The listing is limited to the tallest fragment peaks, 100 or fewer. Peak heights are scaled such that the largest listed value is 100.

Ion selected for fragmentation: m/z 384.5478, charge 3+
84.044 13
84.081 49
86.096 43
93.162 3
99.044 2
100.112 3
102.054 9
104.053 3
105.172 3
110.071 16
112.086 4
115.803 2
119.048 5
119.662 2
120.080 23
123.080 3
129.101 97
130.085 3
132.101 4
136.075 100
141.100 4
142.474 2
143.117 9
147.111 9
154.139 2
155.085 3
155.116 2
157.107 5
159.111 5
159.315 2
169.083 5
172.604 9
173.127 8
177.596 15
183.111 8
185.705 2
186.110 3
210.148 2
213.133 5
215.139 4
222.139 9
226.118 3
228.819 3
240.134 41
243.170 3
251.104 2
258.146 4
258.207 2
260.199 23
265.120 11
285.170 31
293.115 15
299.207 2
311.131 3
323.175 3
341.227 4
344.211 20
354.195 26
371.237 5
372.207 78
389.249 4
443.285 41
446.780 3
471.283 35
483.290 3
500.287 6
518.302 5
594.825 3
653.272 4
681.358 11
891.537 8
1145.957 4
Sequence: RQSVYEEKL
P(correct): 99%
Molecular formula: C50H82N14O17
Theoretical neutral mass: 1150.5982 Da
Precursor error: +20.2 ppm
Matched intensity: 61%
Bonds covered: 7 of 8
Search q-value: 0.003
Taxon: Homo sapiens
Residues whose order the peaks leave open: R1-Q2
Ion assignments:
* 84.044 = imm. E-H2O
* 84.081 = imm. K-NH3
* 86.096 = imm. L/I
* 102.054 = imm. E
* 112.086 = imm. R-NH3
* 132.101 = y1+
* 136.075 = imm. Y
* 177.596 = b3-H2O++
* 243.170 = y2-NH3+
* 258.146 = int EK
* 260.199 = y2+
* 265.120 = int YE-CO
* 285.170 = b2+
* 293.115 = int YE
* 344.211 = a3+
* 354.195 = b3-H2O+
* 371.237 = y3-H2O+
* 372.207 = b3+
* 389.249 = y3+
* 443.285 = a4+
* 471.283 = b4+
* 500.287 = y4-H2O+
* 518.302 = y4+
* 681.358 = y5+

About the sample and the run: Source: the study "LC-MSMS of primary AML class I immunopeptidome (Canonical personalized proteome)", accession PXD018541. Taxonomy: Homo sapiens. The sample: material: leukemic blasts; clinical group: acute myeloid leukemia; extract: MHC class I peptides. Enzyme field: none; sample not digested. Tandem mass spectra were obtained on Q Exactive HF.